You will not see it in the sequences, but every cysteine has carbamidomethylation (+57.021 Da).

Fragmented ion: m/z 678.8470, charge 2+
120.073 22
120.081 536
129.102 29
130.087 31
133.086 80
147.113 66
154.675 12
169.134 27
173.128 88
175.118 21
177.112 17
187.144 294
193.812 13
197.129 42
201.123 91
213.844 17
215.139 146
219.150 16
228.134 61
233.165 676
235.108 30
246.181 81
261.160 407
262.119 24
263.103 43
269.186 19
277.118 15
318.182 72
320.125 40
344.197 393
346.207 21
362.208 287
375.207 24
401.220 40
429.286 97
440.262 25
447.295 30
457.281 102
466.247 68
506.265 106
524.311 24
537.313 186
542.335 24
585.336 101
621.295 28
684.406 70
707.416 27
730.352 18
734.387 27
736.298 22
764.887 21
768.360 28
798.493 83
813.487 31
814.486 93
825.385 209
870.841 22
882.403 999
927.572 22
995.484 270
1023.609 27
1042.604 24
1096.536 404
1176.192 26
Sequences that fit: {"FLTIGGFDMEVK": 0.99}
Monoisotopic mass: 1355.6795 Da | Share of listed intensity explained: 76% | Bonds covered: 9 of 11 | Source protein: Chondroitin sulfate N-acetylgalactosaminyltransferase 2 (CSGALNACT2, Q8N6G5) | Species: Homo sapiens
Interpreted peaks: 120.08 = immonium F, 129.10 = y1-H2O, 130.09 = y1-NH3, 147.11 = y1, 187.14 = LT-CO internal, 197.13 = LT-H2O internal, 215.14 = LT internal, 228.13 = IGG internal, 233.17 = a2, 235.11 = FD-CO internal, 246.18 = y2, 261.16 = b2, 262.12 = GGF internal, 263.10 = FD internal, 320.13 = GFD internal, 344.20 = b3-H2O, 362.21 = b3, 457.28 = b4-H2O, 506.27 = y4, 621.30 = y5, 768.36 = y6, 825.39 = y7, 882.40 = y8, 995.48 = y9, 1096.54 = y10

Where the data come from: The sample originates from Homo sapiens. How were the ions fragmented? By HCD.